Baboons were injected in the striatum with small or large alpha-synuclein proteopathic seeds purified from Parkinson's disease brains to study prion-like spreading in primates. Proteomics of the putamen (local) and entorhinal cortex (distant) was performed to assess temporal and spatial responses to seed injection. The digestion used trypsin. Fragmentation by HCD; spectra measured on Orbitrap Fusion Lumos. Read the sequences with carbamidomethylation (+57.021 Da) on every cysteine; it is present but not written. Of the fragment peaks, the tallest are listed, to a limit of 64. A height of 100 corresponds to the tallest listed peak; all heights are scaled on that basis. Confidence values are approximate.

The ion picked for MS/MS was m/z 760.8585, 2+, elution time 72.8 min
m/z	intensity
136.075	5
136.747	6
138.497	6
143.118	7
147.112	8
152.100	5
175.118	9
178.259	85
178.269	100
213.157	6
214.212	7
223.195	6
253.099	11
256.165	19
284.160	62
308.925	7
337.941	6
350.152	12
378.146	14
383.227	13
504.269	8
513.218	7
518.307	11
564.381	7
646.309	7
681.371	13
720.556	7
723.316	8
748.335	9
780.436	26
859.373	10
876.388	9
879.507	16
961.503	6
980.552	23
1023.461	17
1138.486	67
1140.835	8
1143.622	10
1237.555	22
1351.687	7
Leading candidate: [Acetyl]-AGLVDFQDEEEVK (prob. 0.99)
Modifications: acetylation on the N-terminus; Intensity explained: 35%; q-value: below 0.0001; Protein match: Cytochrome c oxidase assembly factor 7 (COA7, A0A2I3LQR1); Measured neutral mass: 1519.702 Da; Residues whose order the peaks leave open: A1-L3, D8-E9, E10-V12
Assigned peaks:
y(9): 1138.486
b(3): 284.160
y(10): 1237.555
a(3): 256.165
y(8): 1023.461
b(4): 383.227
y(7)-17: 859.373
y(7): 876.388
y(6): 748.335
y(1): 147.112
y(4): 504.269